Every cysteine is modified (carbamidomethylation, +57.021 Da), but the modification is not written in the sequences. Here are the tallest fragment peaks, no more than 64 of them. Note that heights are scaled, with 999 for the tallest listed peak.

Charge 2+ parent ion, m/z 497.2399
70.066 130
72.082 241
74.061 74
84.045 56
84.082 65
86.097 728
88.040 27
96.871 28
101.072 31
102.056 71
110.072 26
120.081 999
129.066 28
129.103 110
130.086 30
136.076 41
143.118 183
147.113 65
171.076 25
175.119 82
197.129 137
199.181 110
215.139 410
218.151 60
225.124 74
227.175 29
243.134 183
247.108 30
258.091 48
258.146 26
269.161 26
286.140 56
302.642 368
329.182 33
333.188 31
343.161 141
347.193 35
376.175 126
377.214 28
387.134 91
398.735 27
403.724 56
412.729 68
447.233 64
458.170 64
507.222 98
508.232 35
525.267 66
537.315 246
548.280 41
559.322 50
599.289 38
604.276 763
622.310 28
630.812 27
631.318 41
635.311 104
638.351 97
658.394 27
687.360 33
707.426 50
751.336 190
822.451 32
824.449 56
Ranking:
1. ELFPCEAK [99%]
Mods: only the fixed ones | Monoisotopic mass: 992.4637 Da | Error: +1.5 ppm | Intensity explained: 65% | Cleavages seen: 6 of 7 | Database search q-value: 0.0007
Explained peaks:
m/z 147.113: y1
m/z 218.151: y2
m/z 347.193: y3
m/z 507.222: y4
m/z 604.276: y5
m/z 302.642: y5²⁺
m/z 751.336: y6
m/z 376.175: y6²⁺
m/z 243.134: b2
m/z 129.103: y1-H2O
m/z 130.086: y1-NH3
m/z 329.182: y3-H2O
m/z 225.124: b2-H2O
m/z 102.056: a1
m/z 215.139: a2
m/z 258.091: int(PC)
m/z 387.134: int(PCE)
m/z 458.170: int(PCEA)
m/z 70.066: immonium P
m/z 84.045: immonium E-H2O
m/z 84.082: immonium K-NH3
m/z 86.097: immonium L/I
m/z 120.081: immonium F

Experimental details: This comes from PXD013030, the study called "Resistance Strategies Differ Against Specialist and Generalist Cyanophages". Digestion of the proteins employed trypsin. The fragmentation method was HCD, and the measurements were made on Q Exactive.